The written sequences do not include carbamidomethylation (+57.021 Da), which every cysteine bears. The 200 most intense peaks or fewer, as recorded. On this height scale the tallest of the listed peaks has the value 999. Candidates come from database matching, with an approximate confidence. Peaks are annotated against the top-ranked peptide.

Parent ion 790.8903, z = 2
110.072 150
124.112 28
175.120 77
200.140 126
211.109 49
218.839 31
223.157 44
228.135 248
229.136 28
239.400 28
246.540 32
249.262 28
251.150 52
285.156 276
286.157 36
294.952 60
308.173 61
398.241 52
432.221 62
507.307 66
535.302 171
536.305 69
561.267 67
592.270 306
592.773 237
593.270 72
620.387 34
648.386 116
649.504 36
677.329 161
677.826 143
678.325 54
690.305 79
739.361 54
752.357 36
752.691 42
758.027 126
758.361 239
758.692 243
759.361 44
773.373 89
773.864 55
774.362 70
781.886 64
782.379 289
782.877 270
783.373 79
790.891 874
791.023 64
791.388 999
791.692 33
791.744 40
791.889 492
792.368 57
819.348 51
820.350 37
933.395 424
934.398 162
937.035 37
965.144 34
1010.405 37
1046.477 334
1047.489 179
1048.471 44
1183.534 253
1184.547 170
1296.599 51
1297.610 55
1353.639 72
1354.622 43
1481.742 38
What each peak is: 791.388: precursor^2 iso1, 790.891: precursor^2, 791.889: precursor^2 iso2, 933.395: y7, 1046.477: y8, 592.270: y9^2, 782.379: precursor-NH3^2, 285.156: b3, 782.877: precursor-NH3^2 iso1, 1183.534: y9, 228.135: b2, 592.773: y9^2 iso1, 1047.489: y8 iso1, 535.302: b5, 1184.547: y9 iso1, 934.398: y7 iso1, 677.329: y11^2, 110.072: immonium H, 677.826: y11^2 iso1, 200.140: a2, 648.386: b6, 690.305: y5, 783.373: precursor-NH3^2 iso2, 175.120: y1, 593.270: y9^2 iso2, 1353.639: y11, 536.305: b5 iso1, 561.267: y4, 507.307: a5, 781.886: precursor-H2O^2, 432.221: y3, 308.173: internal-GLH, 678.325: y11^2 iso2, 398.241: b4, 251.150: internal-LH, 819.348: y6, 211.109: b2-NH3, 223.157: internal-LH-CO, 820.350: y6 iso1, 286.157: b3 iso1, 620.387: a6, 229.136: b2 iso1
Proposed peptide: NLGLHINEEEQER
P(correct): 99%
Calculated monoisotopic mass: 1579.7590 Da | Precursor error: +4.4 ppm | Backbone bonds with an ion: 10 of 12 | Protein: Cilia- and flagella-associated protein 90 (Cfap90, Q9DAR0) | Location: 115-127 | Taxon: Mus musculus | Measured neutral mass: 1579.766 Da | Stretches of unproven order: N1-L2, Q11-E12

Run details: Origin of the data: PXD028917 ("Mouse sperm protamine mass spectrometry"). Biological source: Mus musculus. The study looks for post-translational modifications on mouse protamine 1 to begin to understand the role of conserved non-arginine residues in sperm DNA compaction. Acid-extracted sperm protein was gel-separated, and the protamine band was digested with three different proteases, each analysed separately by LC-MS/MS. Recorded for this sample: material: sperm; extract: acid-extracted protein, gel band of protamine 1 and 2. Protein cleavage by trypsin. MS instrument: Q Exactive.